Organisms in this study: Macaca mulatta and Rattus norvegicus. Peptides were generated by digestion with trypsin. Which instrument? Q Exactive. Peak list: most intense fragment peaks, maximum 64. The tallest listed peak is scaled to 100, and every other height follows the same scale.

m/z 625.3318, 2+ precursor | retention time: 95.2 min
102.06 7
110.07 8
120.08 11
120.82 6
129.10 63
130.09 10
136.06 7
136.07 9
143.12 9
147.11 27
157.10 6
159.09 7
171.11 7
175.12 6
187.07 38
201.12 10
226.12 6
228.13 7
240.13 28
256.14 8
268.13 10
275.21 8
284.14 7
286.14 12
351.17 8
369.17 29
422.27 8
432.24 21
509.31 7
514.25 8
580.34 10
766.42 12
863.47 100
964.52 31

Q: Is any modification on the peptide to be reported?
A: No, none to report.

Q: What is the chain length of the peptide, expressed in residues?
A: Residue count: 11.

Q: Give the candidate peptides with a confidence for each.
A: EGVTPWASFKK - 0.99

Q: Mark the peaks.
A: y1 +K at 147.11; y2 +K at 275.21; y3 +F at 422.27; y4 +S at 509.31; y5 +A at 580.34; y6 +W at 766.42; y7 +P at 863.47; y7^2+ at 432.24; y8 +T at 964.52; b2 +EG at 187.07; b3 +V at 286.14; y1-18 at 129.10; y1-17 at 130.09; b3-18 at 268.13; b4-18 at 369.17; a1 at 102.06; internal GV at 157.10; internal VT at 201.12; internal PW-28 at 256.14; internal PW at 284.14; F immonium at 120.08; W immonium at 159.09

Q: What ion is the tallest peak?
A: m/z 863.47 is due to y7, that is, the last 7 residues (PWASFKK), charge 1+.

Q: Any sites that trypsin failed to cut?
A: 1 skipped, after K10.

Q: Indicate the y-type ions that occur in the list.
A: y1, y2, y3, y4, y5, y6, y7 and y8.

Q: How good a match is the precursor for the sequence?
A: By calculation the m/z is 625.3324, which means an error of -1.0 ppm.